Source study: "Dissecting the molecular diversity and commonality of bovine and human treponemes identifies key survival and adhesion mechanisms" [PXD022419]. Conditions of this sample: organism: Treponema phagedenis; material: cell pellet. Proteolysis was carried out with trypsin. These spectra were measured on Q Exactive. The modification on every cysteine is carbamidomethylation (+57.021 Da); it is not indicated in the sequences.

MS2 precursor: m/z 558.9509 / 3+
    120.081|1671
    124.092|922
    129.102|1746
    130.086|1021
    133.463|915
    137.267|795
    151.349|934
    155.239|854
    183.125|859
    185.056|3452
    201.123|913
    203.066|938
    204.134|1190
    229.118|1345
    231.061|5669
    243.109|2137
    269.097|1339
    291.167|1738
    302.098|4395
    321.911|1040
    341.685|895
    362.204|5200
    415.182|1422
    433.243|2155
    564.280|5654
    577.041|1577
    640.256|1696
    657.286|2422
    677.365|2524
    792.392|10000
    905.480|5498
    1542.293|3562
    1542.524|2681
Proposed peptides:
* DDALNQIIDLMAASGK - high
Molecular formula: C70H119N19O26S; Calculated monoisotopic mass: 1673.8294 Da; Mass error: +0.9 ppm; Matched intensity: 73%; Measured neutral mass: 1673.831 Da; Order not shown by the fragments: N5-Q6, G15-K16
Marked peaks: y2 +GK (204.134); y3 +S (291.167); y4 +A (362.204); y5 +A (433.243); y6 +M (564.280); y7 +L (677.365); y8 +D (792.392); y9 +I (905.480); b2 +DD (231.061); b3 +A (302.098); b4 +L (415.182); b6 +NQ (657.286); y1-18 (129.102); y1-17 (130.086); b6-17 (640.256); a2 (203.066); int ID-28 (201.123); int ID (229.118); int NQ (243.109)